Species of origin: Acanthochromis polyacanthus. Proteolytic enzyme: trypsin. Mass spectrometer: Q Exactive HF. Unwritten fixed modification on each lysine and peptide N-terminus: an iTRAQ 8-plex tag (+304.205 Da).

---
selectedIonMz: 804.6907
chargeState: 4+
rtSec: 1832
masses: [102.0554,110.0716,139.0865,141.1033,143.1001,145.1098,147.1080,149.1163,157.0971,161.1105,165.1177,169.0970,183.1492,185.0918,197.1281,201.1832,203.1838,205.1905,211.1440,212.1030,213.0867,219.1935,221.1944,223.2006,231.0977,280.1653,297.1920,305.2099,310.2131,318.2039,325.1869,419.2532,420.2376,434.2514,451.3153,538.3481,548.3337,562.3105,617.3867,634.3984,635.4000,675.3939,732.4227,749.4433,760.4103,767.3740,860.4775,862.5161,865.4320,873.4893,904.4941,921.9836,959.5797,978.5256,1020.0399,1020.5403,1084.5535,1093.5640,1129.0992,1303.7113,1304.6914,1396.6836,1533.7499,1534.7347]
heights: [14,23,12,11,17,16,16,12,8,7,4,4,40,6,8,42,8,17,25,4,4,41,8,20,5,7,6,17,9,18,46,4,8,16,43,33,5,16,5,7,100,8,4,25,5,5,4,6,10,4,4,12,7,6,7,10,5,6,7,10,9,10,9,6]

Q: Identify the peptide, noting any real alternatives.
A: EQLQTFSEEHPVLLTEAPLNPSK (confidence 0.99)

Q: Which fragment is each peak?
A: {"y(3)": 635.40, "internal PLN": 325.19, "y(1)": 451.32, "internal PL-28": 183.15, "y(2)": 538.35, "y(4)": 749.44, "internal PL": 211.14, "immonium H": 110.07, "y(3)^2+": 318.20, "whole tag": 305.21, "b(1)": 434.25, "b(2)": 562.31, "immonium E": 102.06, "b(13)^2+": 921.98, "internal AP-28": 141.10, "b(12)^2+": 865.43, "b(9)": 1396.68, "b(15)-18^2+ iso1": 1020.54, "internal PVL": 310.21, "b(10)": 1533.75, "b(3)": 675.39, "internal PV": 197.13, "internal PS-28": 157.10, "y(6)": 959.58, "b(15)-18^2+": 1020.04, "b(14)^2+": 978.53, "b(16)^2+": 1093.56, "internal PS": 185.09, "internal TE": 231.10, "b(10)^2+": 767.37, "y(3)-18": 617.39, "b(16)-18^2+": 1084.55, "internal AP": 169.10, "b(5)": 904.49, "internal TE-18": 213.09, "internal NP": 212.10, "y(4)-17": 732.42}

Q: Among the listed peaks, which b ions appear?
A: b1, b2, b3, b5, b9, b10, b12, b13, b14 and b16.

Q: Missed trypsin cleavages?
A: Count: 0.

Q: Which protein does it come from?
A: Actin related protein 1B (A0A3Q1GAZ5), residues 97 to 119 (not unique: other genes encoding it, 1).

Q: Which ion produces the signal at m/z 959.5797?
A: What appears at m/z 959.5797 is y(6), namely the last 6 residues (PLNPSK), charge 1+.